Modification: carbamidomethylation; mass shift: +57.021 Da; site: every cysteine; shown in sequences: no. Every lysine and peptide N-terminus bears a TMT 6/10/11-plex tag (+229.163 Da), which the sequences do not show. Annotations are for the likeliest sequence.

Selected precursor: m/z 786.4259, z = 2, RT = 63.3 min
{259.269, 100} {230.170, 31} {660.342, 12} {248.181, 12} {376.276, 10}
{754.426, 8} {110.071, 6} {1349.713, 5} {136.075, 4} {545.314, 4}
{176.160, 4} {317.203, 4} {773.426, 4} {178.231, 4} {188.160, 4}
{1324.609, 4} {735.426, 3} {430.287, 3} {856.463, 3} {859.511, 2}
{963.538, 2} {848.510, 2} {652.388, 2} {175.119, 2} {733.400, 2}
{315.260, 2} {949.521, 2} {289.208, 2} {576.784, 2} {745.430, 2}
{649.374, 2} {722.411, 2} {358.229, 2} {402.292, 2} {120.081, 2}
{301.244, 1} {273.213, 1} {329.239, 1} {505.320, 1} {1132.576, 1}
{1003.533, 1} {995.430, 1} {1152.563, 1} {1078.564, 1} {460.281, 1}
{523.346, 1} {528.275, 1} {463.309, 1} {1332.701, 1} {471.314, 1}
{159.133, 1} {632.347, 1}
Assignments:
mz,ion
230.170,intact tag
660.342,b4
376.276,y1
754.426,parent-CH4SO++
545.314,b3
317.203,b1
773.426,b5
735.426,y4-CH4SO
430.287,b2
856.463,b6-CH4SO
963.538,y6-CH4SO
848.510,y5-CH4SO
652.388,y3
289.208,a1
745.430,a5
402.292,a2
120.081,imm(F)
505.320,y2
1132.576,b8-CH4SO
1003.533,b7-CH4SO
1078.564,y7-CH4SO
632.347,a4
Hits: {"SIDDLM[+15.9949]FEK": 0.99}
Chemical formula: C64[13C]8H116N12[15N]2O22S | Explained intensity: 37% | Bonds covered: 8 of 8 | Source protein: Peptidoglycan-N-acetylmuramic acid deacetylase PdaA (pdaA, O34928) | Protein positions: 248-256 | Organism: Bacillus subtilis | Neutral mass: 1570.837 Da | Residues the ladder does not order: none

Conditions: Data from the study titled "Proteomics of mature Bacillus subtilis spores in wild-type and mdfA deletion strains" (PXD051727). The origin of the sample is Bacillus subtilis PY79. Sample conditions: strain: PY79; material: mature spores; extract: high pH reversed-phase peptide fraction; fraction: 4. The sample was digested using trypsin. Spectra were acquired on Orbitrap Fusion.